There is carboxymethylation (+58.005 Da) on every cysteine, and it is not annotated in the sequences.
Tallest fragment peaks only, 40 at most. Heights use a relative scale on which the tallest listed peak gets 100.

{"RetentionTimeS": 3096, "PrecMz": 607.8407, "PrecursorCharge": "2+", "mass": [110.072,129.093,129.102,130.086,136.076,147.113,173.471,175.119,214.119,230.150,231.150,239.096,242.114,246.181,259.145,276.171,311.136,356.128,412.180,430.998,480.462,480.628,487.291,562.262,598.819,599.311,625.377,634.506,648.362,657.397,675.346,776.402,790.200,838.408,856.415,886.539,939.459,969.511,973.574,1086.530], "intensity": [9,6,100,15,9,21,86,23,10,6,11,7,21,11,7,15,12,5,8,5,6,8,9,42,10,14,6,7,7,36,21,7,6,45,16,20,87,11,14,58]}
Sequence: (fo)-NVSTKPSNIVK (85%) or something unlisted (15%)
Modified residues: formylation on the N-terminus
Precursor error: +0.2 ppm
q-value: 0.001
Observed mass: 1213.667 Da
Order taken from the database: N1-V2, T4-K5, P6-N8
Ions assigned:
129.102,y1-H2O
838.408,b8-H2O
657.397,y6
147.113,y1
242.114,b2
886.539,y8
856.415,b8
130.086,y1-NH3
973.574,y9
311.136,b3-H2O
969.511,b9
246.181,y2
214.119,a2
487.291,y9^2
412.180,b4-H2O

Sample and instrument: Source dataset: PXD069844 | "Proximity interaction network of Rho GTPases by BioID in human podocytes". Material from Homo sapiens was analysed. Conditions of this sample: material: immortalized podocytes, streptavidin pulldown; treatment: BioID bait Cdc42; genotype: wild type. The protease here was trypsin. Instrument of acquisition: Orbitrap Fusion.